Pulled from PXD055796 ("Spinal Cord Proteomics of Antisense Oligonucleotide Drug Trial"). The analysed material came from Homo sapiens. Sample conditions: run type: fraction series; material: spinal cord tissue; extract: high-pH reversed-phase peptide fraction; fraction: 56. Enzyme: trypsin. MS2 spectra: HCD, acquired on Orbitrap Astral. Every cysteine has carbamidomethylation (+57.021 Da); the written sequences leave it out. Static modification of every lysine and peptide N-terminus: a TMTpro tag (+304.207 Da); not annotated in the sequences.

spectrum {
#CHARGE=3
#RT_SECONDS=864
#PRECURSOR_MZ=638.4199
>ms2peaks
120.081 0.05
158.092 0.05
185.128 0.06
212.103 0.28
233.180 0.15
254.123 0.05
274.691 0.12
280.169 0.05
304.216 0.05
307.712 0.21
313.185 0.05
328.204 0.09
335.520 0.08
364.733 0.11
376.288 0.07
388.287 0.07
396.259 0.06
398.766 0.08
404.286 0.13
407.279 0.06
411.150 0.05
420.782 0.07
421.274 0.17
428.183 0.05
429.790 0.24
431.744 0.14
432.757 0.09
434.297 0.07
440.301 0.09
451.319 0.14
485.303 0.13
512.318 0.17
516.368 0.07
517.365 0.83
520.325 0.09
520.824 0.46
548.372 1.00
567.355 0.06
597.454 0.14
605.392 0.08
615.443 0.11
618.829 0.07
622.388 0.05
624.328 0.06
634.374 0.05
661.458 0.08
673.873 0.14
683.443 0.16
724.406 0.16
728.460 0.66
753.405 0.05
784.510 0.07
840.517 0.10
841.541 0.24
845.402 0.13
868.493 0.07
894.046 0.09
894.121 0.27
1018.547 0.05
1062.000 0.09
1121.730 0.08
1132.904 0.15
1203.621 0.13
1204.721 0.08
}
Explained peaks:
- 274.691: y2^2+
- 313.185: internal IQA
- 376.288: a1
- 404.286: b1
- 434.297: y1-NH3
- 451.319: y1
- 517.365: b2
- 548.372: y2
- 661.458: y3
- 728.460: b4
- 841.541: b5
Proposed sequence: VLPNIQAVLLPK [0.99]
Chemical formula: C78[13C]14H159N17[15N]4O21
Theoretical neutral mass: 1912.2370 Da
Precursor error: +0.4 ppm
Intensity explained: 37%
Backbone bonds with an ion: 7 of 11
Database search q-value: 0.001
Observed mass: 1912.238 Da